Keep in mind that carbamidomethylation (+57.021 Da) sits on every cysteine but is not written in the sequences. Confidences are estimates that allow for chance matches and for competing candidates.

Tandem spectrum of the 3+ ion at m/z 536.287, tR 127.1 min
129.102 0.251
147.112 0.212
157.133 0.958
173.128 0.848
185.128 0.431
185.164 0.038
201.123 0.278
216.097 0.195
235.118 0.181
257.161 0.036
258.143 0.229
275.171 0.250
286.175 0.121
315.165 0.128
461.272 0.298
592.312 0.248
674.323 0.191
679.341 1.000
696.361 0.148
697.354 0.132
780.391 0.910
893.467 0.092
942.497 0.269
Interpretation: ALTVNTNITSMSVQK
Match confidence: 99%
Modified residues: none; Chemical formula: C67H119N19O24S; Protein's organism: Pseudomonas putida; Residues the ladder does not order: A1-L2, V4-N7, S12-V13
Matched peaks:
  129.10 y1-H2O+
  147.11 y1+
  157.13 a2+
  173.13 int. TV-CO
  185.13 b2+
  201.12 int. TV
  216.10 int. NT
  257.16 y2-H2O+
  258.14 y2-NH3+
  275.17 y2+
  286.18 b3+
  315.17 int. TVN
  461.27 y4+
  592.31 y5+
  679.34 y6+
  696.36 b7-H2O+
  697.35 b7-NH3+
  780.39 y7+
  893.47 y8+

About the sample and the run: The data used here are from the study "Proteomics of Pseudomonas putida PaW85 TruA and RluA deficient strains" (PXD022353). Sample: Pseudomonas putida KT2440. Digestion protease: trypsin. Spectra from LTQ Orbitrap XL.